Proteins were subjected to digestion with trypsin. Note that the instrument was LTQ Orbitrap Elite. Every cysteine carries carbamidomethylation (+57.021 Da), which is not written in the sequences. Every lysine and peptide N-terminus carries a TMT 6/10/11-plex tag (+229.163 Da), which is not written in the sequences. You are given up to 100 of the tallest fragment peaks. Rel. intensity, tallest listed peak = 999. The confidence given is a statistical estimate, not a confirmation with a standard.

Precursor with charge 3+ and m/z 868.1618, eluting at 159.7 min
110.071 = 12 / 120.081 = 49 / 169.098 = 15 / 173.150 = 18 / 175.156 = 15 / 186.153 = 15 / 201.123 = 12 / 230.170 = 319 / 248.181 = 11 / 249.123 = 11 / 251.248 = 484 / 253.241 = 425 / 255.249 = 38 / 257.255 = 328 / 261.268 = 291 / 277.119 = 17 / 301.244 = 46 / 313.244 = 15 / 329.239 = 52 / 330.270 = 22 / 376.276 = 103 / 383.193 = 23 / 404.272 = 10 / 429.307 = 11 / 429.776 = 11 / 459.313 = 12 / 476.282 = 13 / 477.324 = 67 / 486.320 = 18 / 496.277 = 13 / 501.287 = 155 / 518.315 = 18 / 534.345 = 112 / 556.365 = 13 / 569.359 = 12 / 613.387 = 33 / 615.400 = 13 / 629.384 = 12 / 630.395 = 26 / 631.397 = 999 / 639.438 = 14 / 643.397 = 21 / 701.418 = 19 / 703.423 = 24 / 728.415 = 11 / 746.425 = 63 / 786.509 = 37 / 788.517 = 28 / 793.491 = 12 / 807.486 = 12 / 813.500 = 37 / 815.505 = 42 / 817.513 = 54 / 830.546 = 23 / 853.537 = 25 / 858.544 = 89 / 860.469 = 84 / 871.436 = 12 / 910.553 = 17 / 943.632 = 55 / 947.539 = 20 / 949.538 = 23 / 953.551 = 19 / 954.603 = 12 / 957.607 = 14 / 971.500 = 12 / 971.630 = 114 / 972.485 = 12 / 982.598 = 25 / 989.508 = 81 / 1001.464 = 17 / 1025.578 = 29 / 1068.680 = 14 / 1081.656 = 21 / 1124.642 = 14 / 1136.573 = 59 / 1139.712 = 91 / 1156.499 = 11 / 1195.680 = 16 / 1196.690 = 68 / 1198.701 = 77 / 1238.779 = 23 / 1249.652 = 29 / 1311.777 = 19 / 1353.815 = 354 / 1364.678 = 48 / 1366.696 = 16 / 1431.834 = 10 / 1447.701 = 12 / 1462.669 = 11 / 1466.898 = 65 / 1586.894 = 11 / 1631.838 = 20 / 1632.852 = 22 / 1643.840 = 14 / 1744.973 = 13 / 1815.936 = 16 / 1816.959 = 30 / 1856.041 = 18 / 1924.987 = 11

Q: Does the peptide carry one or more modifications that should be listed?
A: None.

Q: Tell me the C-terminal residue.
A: K, lysine.

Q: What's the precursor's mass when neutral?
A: The expression (m/z − 1.00728) × 3 evaluates to 2601.464 Da.

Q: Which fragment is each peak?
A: 376.276 (y1+ +K), 477.324 (y2+ +T), 534.345 (y3+ +G), 631.397 (y4+ +P), 746.425 (y5+ +D), 860.469 (y6+ +N), 989.508 (y7+ +E), 1136.573 (y8+ +F), 1249.652 (y9+ +L), 1364.678 (y10+ +D), 1631.838 (y13+ +PAV), 329.239 (b1+ +V), 501.287 (b3+ +GD), 858.544 (b4+ +K), 429.776 (b4++), 971.630 (b5+ +L), 486.320 (b5++), 1068.680 (b6+ +P), 1139.712 (b7+ +A), 1238.779 (b8+ +V), 1353.815 (b9+ +D), 1466.898 (b10+ +L), 807.486 (b11++ +F), 459.313 (y2-H2O+), 613.387 (y4-H2O+), 728.415 (y5-H2O+), 971.500 (y7-H2O+), 972.485 (y7-NH3+), 954.603 (b5-NH3+), 301.244 (a1+), 830.546 (a4+), 943.632 (a5+), 169.098 (internal PA), 249.123 (internal FE-CO), 277.119 (internal FE), 383.193 (internal PAVD), 496.277 (internal PAVDL), 639.438 (internal KLPA), 643.397 (internal GDKL), 120.081 (F immonium), 230.170 (cleaved tag), 1632.852 (y13+ M+1)

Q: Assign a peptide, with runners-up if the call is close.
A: VGDKLPAVDLFENDPGTK
Confidence: secure

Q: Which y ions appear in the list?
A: y1, y2, y3, y4, y5, y6, y7, y8, y9, y10 and y13.

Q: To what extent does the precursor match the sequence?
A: The computed m/z is 868.1614; the error is therefore +0.5 ppm.

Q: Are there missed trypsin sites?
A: Missed cleavage count: 1; located after K4.

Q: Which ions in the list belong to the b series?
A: b1, b3, b4, b5, b6, b7, b8, b9, b10 and b11.